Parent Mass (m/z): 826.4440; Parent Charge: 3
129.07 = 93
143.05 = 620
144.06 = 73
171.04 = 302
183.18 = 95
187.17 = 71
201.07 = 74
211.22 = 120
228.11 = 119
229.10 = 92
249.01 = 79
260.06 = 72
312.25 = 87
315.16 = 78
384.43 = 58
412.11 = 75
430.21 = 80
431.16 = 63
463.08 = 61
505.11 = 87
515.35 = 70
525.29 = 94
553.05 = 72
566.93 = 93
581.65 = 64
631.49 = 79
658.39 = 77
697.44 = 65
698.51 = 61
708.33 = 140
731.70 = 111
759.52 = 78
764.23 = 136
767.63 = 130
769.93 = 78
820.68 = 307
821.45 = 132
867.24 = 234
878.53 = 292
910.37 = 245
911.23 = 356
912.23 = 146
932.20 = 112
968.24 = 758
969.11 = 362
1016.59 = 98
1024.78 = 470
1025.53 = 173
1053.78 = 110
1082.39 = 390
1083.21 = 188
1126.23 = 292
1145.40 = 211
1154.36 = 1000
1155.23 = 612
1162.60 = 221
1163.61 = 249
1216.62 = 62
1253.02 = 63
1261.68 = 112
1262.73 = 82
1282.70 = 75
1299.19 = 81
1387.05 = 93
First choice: GLGSDLDSSLASLVGNLGISGTTSKK
How sure: 0.99
Alternatives: none
Mods: none
Formula: C104H181N29O40
Calculated monoisotopic mass: 2476.3021 Da
Precursor mass error: +3.3 ppm
Intensity explained: 56%
Protein match: Clathrin coat assembly protein AP180 (Snap91, Q61548)
Position in protein: 750-775
Species: Mus musculus
Explained peaks:
129.07 = 93 "y1-H2O"
143.05 = 620 "a2"
144.06 = 73 "unknown"
171.04 = 302 "b2"
183.18 = 95 "unknown"
187.17 = 71 "unknown"
201.07 = 74 "unknown"
211.22 = 120 "unknown"
228.11 = 119 "b3"
229.10 = 92 "unknown"
249.01 = 79 "unknown"
260.06 = 72 "unknown"
312.25 = 87 "unknown"
315.16 = 78 "b4"
384.43 = 58 "unknown"
412.11 = 75 "b5-H2O"
430.21 = 80 "b5"
431.16 = 63 "unknown"
463.08 = 61 "unknown"
505.11 = 87 "unknown"
515.35 = 70 "unknown"
525.29 = 94 "b6-H2O"
553.05 = 72 "unknown"
566.93 = 93 "unknown"
581.65 = 64 "unknown"
631.49 = 79 "y13^2+"
658.39 = 77 "unknown"
697.44 = 65 "unknown"
698.51 = 61 "unknown"
708.33 = 140 "y7"
731.70 = 111 "y15^2+"
759.52 = 78 "unknown"
764.23 = 136 "unknown"
767.63 = 130 "unknown"
769.93 = 78 "y24^3+"
820.68 = 307 "prec-H2O^3+"
821.45 = 132 "y8"
867.24 = 234 "y18^2+"
878.53 = 292 "y9"
910.37 = 245 "y19^2+"
911.23 = 356 "unknown"
912.23 = 146 "unknown"
932.20 = 112 "unknown"
968.24 = 758 "y20^2+"
969.11 = 362 "unknown"
1016.59 = 98 "b11"
1024.78 = 470 "y21^2+"
1025.53 = 173 "unknown"
1053.78 = 110 "unknown"
1082.39 = 390 "y22^2+"
1083.21 = 188 "unknown"
1126.23 = 292 "unknown"
1145.40 = 211 "unknown"
1154.36 = 1000 "y24^2+"
1155.23 = 612 "unknown"
1162.60 = 221 "y12"
1163.61 = 249 "unknown"
1216.62 = 62 "b13"
1253.02 = 63 "unknown"
1261.68 = 112 "y13"
1262.73 = 82 "y13 iso1"
1282.70 = 75 "unknown"
1299.19 = 81 "unknown"
1387.05 = 93 "unknown"

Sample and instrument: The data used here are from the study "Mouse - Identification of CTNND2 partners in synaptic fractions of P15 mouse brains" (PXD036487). Biological source: Mus musculus. Conditions of this sample: strain: Swiss; material: brain synaptic membrane fraction; time: postnatal day 15. The proteins had been digested by trypsin. Acquisition details: instrument Orbitrap Fusion, fragmentation HCD. MS2 resolution: low (0.5 m/z tolerance).